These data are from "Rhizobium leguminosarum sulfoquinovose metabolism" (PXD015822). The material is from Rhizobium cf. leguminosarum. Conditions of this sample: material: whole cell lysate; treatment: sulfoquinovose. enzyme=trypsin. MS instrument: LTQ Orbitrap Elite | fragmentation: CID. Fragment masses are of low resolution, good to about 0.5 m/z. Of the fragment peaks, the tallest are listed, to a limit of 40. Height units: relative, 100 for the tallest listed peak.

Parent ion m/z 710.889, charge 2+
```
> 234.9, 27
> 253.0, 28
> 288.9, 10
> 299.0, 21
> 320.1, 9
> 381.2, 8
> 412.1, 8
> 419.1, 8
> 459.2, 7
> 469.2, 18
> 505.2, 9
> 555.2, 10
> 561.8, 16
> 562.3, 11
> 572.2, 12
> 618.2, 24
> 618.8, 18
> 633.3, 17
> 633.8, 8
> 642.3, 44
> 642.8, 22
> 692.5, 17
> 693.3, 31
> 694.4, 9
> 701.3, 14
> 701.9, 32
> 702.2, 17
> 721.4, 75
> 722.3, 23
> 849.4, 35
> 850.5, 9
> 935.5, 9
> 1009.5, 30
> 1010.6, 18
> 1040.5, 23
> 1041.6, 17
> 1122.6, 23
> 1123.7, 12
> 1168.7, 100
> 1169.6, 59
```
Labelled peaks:
y2+	253.0
b3+	299.0
y3+	381.2
b4+	412.1
y9++	505.2
b5-NH3+	555.2
y10++	561.8
b5+	572.2
y11++	618.2
p-H2O++	701.9
y7+	721.4
y7+ isotope	722.3
y8+	849.4
y8+ isotope	850.5
y9+	1009.5
y9+ isotope	1010.6
b10+	1040.5
b10+ isotope	1041.6
y10+	1122.6
y10+ isotope	1123.7
b11+	1168.7
b11+ isotope	1169.6
Sequence: GQILC[Carbamidomethyl]KPGSVKPH
Match probability: 99%
Other candidates: n/a
PTMs: carbamidomethylation on C5
Molecular formula: C62H105N19O17S
Theoretical neutral mass: 1419.7657 Da
Explained intensity: 67%
Bond coverage: 7 of 12
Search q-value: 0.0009
Neutral mass: 1419.763 Da
Specificity: one end was not made by the enzyme
Order not shown by the fragments: G1-Q2, P7-V10, P12-H13